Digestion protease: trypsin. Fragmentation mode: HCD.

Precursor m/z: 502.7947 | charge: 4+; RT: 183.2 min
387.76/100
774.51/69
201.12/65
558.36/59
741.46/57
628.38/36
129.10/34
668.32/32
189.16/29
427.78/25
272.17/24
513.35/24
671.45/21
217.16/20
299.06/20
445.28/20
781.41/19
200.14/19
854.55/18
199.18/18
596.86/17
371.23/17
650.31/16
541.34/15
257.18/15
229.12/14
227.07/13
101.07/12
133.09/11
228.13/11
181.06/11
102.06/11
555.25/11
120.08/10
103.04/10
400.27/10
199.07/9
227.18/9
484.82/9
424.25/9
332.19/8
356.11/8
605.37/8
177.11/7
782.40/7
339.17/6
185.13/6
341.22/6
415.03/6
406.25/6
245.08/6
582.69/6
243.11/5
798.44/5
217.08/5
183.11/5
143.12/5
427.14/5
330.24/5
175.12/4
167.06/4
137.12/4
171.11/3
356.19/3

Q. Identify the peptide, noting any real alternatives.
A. EDEAKLIQNLILDLKPR, 0.99

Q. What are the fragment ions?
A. immonium Q at 101.07, a1 at 102.06, y1 at 175.12, a2 at 217.08, b2-H2O at 227.07, b2 at 245.08, y4++ at 257.18, y2 at 272.17, internal-NLI at 341.22, b3-H2O at 356.11, internal-IQN at 356.19, y6++ at 371.23, y3 at 400.27, b4-H2O at 427.14, y7++ at 427.78, y4 at 513.35, y9++ at 541.34, b5-H2O at 555.25, y10-NH3++ at 596.86, y10++ at 605.37, y5 at 628.38, b6-H2O at 668.32, y6 at 741.46, b7-H2O at 781.41, y7 at 854.55

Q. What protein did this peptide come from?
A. Unconventional myosin-Vc (MYO5C, Q9NQX4), residues 1369 to 1385.

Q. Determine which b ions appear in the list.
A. b2.

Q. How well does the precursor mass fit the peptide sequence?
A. Calculated m/z 502.7914 implies an error of +6.6 ppm.